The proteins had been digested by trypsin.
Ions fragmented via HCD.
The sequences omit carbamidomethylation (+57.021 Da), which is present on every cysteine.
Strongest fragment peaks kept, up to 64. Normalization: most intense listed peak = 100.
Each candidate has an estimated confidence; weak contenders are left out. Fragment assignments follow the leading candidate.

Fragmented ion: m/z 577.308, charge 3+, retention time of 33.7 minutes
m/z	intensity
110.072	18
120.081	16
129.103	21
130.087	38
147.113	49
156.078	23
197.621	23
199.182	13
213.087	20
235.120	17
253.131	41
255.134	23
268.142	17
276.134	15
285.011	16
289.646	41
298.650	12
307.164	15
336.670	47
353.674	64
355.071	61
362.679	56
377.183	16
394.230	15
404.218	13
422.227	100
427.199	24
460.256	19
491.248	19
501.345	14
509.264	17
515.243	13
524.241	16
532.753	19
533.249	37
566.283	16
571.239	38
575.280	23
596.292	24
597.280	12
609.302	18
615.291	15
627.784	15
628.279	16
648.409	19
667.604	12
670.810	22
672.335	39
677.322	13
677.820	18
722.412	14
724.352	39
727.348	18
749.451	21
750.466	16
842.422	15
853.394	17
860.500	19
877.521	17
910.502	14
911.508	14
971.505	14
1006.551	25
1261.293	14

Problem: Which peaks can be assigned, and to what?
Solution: 110.072 is imm(H), 120.081 is imm(F), 129.103 is y1-H2O, 130.087 is y1-NH3, 147.113 is y1, 255.134 is b4++, 268.142 is b2-NH3, 276.134 is internal FQ, 289.646 is b5-H2O++, 298.650 is b5++, 353.674 is b6-H2O++, 362.679 is b6++, 377.183 is internal QTF, 394.230 is a3, 404.218 is b3-H2O, 422.227 is b3, 427.199 is b7++, 491.248 is b4-H2O, 501.345 is y4, 509.264 is b4, 532.753 is b9-H2O++, 533.249 is b9-NH3++, 596.292 is b5, 615.291 is b10++, 648.409 is y5, 670.810 is b11-NH3++, 724.352 is b6, 727.348 is b12-NH3++, 749.451 is y6, 853.394 is b7, 860.500 is y7-NH3, 877.521 is y7, 1006.551 is y8

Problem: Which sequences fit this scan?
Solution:
  RQHSSQEQTFQLLK: 0.99

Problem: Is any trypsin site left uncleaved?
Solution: Yes, 1: after R1.